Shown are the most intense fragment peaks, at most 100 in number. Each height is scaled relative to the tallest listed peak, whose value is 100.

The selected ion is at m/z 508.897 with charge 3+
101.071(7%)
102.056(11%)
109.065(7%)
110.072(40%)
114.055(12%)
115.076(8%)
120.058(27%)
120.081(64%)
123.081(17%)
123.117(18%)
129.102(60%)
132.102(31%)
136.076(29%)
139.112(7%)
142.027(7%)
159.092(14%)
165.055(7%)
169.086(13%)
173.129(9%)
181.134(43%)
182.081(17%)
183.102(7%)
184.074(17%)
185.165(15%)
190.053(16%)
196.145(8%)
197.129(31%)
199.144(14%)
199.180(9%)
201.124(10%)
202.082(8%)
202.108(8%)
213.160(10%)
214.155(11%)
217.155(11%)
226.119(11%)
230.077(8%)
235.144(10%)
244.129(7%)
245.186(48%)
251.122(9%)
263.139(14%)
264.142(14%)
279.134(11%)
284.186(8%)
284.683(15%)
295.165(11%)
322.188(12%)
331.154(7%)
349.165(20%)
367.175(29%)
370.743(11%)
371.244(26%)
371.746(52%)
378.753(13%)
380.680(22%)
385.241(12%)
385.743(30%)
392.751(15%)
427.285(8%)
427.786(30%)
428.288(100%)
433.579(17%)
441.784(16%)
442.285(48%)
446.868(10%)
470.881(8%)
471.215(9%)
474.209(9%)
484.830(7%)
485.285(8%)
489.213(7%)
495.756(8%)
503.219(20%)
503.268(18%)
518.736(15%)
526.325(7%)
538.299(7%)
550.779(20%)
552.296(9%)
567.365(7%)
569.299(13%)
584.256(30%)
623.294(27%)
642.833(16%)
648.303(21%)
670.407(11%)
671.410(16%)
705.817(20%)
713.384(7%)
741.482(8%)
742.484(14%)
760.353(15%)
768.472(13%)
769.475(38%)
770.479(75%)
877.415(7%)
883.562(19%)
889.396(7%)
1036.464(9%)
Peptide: NDKMFEHDFRW
Confidence: very strong, 99%
PTMs: none
Formula: C69H93N19O19S
Explained intensity: 20%
Bond coverage: 7 of 10
Observed mass: 1523.669 Da
Fragment assignments: 102.06 imm E; 110.07 imm H; 120.08 imm F; 159.09 imm W; 202.08 a2; 230.08 b2; 380.68 y5^2; 470.88 y10^3; 471.22 y10^3 13C; 489.21 b4; 503.22 prec-NH3^3; 518.74 y7^2; 584.26 y8^2; 623.29 y4; 648.30 y9^2; 705.82 y10^2; 760.35 y5; 889.40 y6; 1036.46 y7

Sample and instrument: Sample from Mus musculus. Experimental condition: material: brain; strain: C57BL/KS; genotype: Lepr db/+; health: lean control; time: age 15 weeks. Digestion: none; peptides measured without protease treatment. Ion dissociation was performed by HCD.